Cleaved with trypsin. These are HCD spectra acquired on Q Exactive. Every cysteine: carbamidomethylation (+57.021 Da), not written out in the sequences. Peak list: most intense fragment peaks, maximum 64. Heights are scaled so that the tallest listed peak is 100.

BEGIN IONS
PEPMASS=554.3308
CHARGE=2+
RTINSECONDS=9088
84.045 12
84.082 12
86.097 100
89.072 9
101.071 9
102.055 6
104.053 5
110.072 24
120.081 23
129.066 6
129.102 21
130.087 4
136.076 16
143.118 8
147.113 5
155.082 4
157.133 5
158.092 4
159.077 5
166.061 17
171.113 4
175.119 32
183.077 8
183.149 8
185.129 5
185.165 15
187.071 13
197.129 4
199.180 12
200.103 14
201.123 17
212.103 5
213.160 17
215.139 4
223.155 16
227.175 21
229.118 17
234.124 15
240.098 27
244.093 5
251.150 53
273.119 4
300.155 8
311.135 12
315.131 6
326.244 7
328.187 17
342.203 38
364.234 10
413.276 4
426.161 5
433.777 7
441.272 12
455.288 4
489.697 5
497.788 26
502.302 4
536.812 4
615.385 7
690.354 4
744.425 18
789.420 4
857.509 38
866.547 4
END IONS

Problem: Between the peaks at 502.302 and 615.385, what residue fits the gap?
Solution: The match is leucine or isoleucine (L/I): gap 113.083, residue mass 113.084.

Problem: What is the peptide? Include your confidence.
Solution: LHLEILVDR [0.99]

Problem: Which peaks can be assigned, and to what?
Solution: 84.045 is imm. E-H2O, 86.097 is imm. L/I, 102.055 is imm. E, 110.072 is imm. H, 158.092 is y(1)-NH3, 175.119 is y(1), 223.155 is a(2), 251.150 is b(2), 273.119 is y(2)-NH3, 326.244 is int ILV, 328.187 is int LVD, 364.234 is b(3), 441.272 is int ILVD, 455.288 is int EILV, 497.788 is y(8)^2+, 502.302 is y(4), 615.385 is y(5), 744.425 is y(6), 857.509 is y(7)